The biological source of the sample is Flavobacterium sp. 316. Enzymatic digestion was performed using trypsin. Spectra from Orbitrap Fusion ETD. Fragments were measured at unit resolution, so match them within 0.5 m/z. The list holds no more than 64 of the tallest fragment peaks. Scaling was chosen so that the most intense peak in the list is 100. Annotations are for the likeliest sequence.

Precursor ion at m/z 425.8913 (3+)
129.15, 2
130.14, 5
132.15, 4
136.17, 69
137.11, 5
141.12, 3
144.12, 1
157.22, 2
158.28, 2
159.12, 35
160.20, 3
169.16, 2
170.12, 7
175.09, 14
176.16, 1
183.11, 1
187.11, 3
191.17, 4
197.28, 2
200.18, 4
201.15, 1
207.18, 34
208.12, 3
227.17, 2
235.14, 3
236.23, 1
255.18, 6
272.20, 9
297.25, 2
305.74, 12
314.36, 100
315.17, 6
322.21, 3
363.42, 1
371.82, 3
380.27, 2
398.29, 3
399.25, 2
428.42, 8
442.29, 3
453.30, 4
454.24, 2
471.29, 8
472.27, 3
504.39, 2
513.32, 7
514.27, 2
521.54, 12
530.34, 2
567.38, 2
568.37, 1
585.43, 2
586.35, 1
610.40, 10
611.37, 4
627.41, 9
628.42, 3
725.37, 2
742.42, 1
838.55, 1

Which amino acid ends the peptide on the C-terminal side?
Arginine, symbol R.

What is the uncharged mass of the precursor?
1274.652 Da, where the mass equals 3 times (m/z − 1.00728).

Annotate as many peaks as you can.
| m/z | ion |
|---|---|
| 136.17 | imm. Y |
| 159.12 | imm. W |
| 175.09 | y1 |
| 207.18 | a2 |
| 235.14 | b2 |
| 314.36 | y5^2 |
| 371.82 | y6^2 |
| 428.42 | y7^2 |
| 442.29 | y3-NH3 |
| 521.54 | y8^2 |
| 530.34 | y4 |
| 610.40 | y5-NH3 |
| 611.37 | y5-NH3 isotope |
| 627.41 | y5 |
| 628.42 | y5 isotope |

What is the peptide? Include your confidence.
AYWLDPAQRR
Confidence: 0.99